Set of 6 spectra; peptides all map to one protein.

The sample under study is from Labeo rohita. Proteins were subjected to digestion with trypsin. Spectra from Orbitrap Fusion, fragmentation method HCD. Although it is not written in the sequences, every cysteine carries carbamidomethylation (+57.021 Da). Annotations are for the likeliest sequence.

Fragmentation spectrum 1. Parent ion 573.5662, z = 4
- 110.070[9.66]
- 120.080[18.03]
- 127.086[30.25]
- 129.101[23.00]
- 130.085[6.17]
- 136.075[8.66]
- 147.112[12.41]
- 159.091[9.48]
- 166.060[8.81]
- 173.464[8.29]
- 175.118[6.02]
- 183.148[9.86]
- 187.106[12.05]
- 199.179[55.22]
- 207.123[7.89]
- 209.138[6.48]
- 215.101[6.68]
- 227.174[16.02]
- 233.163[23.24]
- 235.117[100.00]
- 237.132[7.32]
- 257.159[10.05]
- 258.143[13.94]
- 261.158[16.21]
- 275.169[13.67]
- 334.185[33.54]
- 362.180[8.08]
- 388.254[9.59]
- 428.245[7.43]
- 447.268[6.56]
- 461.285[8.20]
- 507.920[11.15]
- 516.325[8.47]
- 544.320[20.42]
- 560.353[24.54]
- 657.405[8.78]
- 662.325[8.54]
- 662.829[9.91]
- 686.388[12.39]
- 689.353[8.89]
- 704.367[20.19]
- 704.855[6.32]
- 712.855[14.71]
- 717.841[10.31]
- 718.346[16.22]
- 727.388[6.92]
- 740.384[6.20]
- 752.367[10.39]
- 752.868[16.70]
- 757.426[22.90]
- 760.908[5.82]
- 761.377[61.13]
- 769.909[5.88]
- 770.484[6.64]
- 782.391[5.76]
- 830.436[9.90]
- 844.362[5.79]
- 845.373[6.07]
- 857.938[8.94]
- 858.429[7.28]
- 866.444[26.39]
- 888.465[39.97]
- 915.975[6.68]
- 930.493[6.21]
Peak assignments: 147.112 y1 +K | 275.169 y2 +Q | 388.254 y3 +L | 830.436 y6 +QQW | 662.325 y10++ | 712.855 y11++ +T | 761.377 y12++ +P | 507.920 y12+++ | 866.444 y14++ +PL | 915.975 y15++ +V | 227.174 b2 +LL | 461.285 b4 +PH | 560.353 b5 +V | 657.405 b6 +P | 770.484 b7 +L | 129.101 y1-H2O | 130.085 y1-NH3 | 257.159 y2-H2O | 258.143 y2-NH3 | 752.367 y12-H2O++ | 752.868 y12-NH3++ | 857.938 y14-NH3++ | 199.179 a2 | 334.185 int. PHV | 447.268 int. LPHV | 544.320 int. PHVPL | 110.070 H immonium | 159.091 W immonium | 662.829 y10++ isotope
Match: LLPHVPLPTNQNHQQWLQK
Posterior probability: 99%

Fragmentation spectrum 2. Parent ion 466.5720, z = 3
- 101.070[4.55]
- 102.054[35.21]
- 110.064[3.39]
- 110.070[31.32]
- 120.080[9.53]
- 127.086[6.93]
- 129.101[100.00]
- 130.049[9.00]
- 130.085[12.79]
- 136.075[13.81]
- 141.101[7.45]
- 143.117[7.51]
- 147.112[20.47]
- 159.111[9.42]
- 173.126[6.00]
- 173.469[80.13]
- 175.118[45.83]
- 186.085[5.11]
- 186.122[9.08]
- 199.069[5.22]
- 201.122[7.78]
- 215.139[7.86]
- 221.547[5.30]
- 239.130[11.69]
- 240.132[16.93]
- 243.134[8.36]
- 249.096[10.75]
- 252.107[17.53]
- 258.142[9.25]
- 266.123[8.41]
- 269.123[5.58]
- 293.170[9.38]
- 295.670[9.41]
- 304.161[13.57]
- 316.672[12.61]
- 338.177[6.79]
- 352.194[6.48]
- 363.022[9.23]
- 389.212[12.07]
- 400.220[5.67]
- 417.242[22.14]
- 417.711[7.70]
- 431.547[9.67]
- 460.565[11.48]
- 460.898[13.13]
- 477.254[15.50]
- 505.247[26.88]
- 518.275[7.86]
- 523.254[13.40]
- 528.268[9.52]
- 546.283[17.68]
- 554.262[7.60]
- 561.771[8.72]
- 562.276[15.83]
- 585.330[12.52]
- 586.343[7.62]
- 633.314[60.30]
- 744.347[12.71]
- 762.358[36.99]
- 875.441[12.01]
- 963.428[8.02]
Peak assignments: 175.118 y1 +R | 304.161 y2 +E | 417.242 y3 +L | 546.283 y4 +E | 633.314 y5 +S | 762.358 y6 +E | 875.441 y7 +L | 258.142 b2 +EK | 523.254 b4 +QH | 400.220 y3-NH3 | 528.268 y4-H2O | 744.347 y6-H2O | 561.771 y9-H2O++ | 240.132 b2-H2O | 505.247 b4-H2O | 102.054 a1 | 460.565 precursor-H2O+++ | 460.898 precursor-NH3+++ | 266.123 int. QH | 101.070 Q immonium | 110.070 H immonium
Match: EKQHLESELER
Posterior probability: 99%

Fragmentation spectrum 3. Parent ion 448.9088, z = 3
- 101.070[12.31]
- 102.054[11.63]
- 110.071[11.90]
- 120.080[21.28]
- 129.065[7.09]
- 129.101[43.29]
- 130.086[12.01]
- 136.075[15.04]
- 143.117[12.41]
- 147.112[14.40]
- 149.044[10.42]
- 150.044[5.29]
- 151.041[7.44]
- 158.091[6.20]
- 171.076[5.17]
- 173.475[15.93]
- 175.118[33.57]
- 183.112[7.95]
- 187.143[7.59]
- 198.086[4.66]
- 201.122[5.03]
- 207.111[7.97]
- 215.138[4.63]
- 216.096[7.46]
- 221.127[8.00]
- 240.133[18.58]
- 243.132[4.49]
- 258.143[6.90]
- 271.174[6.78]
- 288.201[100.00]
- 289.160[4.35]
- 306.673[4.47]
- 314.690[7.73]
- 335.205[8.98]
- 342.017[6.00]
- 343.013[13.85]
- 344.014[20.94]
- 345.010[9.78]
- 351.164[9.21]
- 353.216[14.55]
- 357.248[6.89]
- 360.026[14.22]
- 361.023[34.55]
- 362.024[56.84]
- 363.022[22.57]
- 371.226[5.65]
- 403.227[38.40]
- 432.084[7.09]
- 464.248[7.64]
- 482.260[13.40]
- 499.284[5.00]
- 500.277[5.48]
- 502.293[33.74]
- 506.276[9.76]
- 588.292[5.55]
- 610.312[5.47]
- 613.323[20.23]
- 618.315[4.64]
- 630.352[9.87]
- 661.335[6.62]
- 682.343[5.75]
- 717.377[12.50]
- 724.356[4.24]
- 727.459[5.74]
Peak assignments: 175.118 y1 +R | 288.201 y2 +L | 403.227 y3 +D | 502.293 y4 +V | 630.352 y5 +Q | 717.377 y6 +S | 258.143 b2 +EK | 371.226 b3 +L | 158.091 y1-NH3 | 271.174 y2-NH3 | 613.323 y5-NH3 | 306.673 y5-H2O++ | 240.133 b2-H2O | 353.216 b3-H2O | 482.260 b4-H2O | 610.312 b5-H2O | 102.054 a1 | 499.284 int. KLEQ | 101.070 Q immonium
Match: EKLEQSQVDLR
Posterior probability: 99%

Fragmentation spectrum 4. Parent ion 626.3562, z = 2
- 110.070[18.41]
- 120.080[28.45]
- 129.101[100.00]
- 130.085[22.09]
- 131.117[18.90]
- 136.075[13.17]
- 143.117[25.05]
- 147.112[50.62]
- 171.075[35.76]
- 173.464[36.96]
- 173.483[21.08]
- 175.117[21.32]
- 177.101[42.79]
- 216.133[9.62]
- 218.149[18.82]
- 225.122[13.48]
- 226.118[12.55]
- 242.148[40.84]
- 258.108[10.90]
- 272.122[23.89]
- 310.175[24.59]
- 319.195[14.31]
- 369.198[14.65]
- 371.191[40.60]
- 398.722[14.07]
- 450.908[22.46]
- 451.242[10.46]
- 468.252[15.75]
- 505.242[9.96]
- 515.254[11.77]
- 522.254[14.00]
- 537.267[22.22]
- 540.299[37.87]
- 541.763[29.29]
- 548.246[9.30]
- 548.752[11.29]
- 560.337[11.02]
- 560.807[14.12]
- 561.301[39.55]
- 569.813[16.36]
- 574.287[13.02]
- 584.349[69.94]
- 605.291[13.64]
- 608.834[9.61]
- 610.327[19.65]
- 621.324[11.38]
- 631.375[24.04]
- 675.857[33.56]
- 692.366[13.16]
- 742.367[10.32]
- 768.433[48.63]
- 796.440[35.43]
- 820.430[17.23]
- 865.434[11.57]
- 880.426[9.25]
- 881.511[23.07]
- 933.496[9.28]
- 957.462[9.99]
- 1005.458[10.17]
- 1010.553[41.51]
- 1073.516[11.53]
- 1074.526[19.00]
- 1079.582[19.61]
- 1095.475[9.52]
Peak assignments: 147.112 y1 +K | 218.149 y2 +A | 319.195 y3 +T | 560.337 y5 +QL | 631.375 y6 +A | 768.433 y7 +H | 881.511 y8 +L | 1010.553 y9 +E | 569.813 y10++ +Q | 242.148 b2 +IQ | 371.191 b3 +E | 621.324 b5 +LH | 692.366 b6 +A | 820.430 b7 +Q | 933.496 b8 +L | 129.101 y1-H2O | 130.085 y1-NH3 | 560.807 y10-H2O++ | 561.301 y10-NH3++ | 225.122 b2-NH3 | 110.070 H immonium
Match: IQELHAQLTAK
Posterior probability: 99%

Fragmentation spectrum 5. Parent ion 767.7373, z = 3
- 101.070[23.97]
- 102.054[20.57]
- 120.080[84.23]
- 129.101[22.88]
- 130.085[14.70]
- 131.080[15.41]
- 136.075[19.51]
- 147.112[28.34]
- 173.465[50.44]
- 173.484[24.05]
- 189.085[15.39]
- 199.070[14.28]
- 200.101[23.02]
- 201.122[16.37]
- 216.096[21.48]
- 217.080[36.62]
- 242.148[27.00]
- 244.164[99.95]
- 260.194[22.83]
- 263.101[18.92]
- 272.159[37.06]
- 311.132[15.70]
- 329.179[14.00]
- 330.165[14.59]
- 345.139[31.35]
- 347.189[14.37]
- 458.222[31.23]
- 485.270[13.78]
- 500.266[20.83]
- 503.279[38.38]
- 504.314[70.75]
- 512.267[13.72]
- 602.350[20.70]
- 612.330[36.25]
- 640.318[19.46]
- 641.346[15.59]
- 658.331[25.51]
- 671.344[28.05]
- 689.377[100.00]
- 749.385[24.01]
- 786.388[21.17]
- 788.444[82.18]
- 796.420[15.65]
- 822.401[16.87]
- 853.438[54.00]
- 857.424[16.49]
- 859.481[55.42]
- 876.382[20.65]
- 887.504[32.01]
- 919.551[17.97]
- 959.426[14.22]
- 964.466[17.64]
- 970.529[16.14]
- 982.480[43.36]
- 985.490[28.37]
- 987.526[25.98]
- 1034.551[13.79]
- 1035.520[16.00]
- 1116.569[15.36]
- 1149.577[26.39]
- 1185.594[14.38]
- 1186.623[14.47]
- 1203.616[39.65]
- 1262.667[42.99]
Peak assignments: 147.112 y1 +K | 260.194 y2 +L | 503.279 y4 +DQ | 602.350 y5 +V | 689.377 y6 +S | 788.444 y7 +V | 859.481 y8 +A | 987.526 y9 +Q | 1116.569 y10 +E | 1203.616 y11 +S | 217.080 b2 +TD | 330.165 b3 +L | 458.222 b4 +Q | 658.331 b6 +SL | 786.388 b7 +Q | 857.424 b8 +A | 985.490 b9 +Q | 1185.594 b11 +IS | 129.101 y1-H2O | 130.085 y1-NH3 | 485.270 y4-H2O | 970.529 y9-NH3 | 749.385 y14-H2O++ | 1034.551 y19-NH3++ | 199.070 b2-H2O | 640.318 b6-H2O | 189.085 a2 | 329.179 int. LQS | 345.139 int. SEQ | 101.070 Q immonium | 102.054 E immonium
Match: TDLQSLQAQISEQAVSVDQLK
Posterior probability: 99%

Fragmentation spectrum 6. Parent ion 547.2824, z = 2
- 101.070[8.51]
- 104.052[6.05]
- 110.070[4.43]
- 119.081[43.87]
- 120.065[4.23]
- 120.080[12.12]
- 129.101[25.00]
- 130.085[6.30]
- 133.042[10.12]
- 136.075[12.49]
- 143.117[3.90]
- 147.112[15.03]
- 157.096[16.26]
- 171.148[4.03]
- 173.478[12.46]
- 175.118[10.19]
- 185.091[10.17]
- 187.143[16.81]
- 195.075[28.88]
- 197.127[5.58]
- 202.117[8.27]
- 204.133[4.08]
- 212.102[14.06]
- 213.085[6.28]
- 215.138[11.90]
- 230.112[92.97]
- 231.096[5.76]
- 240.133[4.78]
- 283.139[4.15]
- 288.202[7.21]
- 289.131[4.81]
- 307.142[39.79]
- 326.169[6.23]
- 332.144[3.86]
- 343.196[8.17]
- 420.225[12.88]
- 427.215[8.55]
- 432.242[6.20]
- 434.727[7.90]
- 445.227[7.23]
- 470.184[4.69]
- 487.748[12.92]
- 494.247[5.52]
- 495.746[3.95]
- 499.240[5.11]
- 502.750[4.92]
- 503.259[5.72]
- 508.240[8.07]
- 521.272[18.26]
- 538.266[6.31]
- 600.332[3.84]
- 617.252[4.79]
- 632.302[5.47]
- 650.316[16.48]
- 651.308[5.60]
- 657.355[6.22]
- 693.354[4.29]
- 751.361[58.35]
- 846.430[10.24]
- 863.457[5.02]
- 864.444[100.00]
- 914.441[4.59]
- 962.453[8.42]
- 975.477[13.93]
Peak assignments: 147.112 y1 +K | 307.142 y2 +C | 420.225 y3 +L | 521.272 y4 +T | 650.316 y5 +E | 751.361 y6 +T | 864.444 y7 +L | 230.112 b2 +TQ | 343.196 b3 +L | 129.101 y1-H2O | 130.085 y1-NH3 | 289.131 y2-H2O | 503.259 y4-H2O | 632.302 y5-H2O | 846.430 y7-H2O | 975.477 y8-NH3 | 487.748 y8-H2O++ | 212.102 b2-H2O | 213.085 b2-NH3 | 326.169 b3-NH3 | 427.215 b4-NH3 | 202.117 a2 | 187.143 int. LT-CO | 197.127 int. LT-H2O | 215.138 int. LT | 231.096 int. TE | 332.144 int. TET | 445.227 int. LTET | 101.070 Q immonium | 133.042 C(cam) immonium
Match: TQLTETLCK
Posterior probability: 99%

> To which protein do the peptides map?
Kinectin-like isoform X2 (ROHU_037299, A0A498LSE6).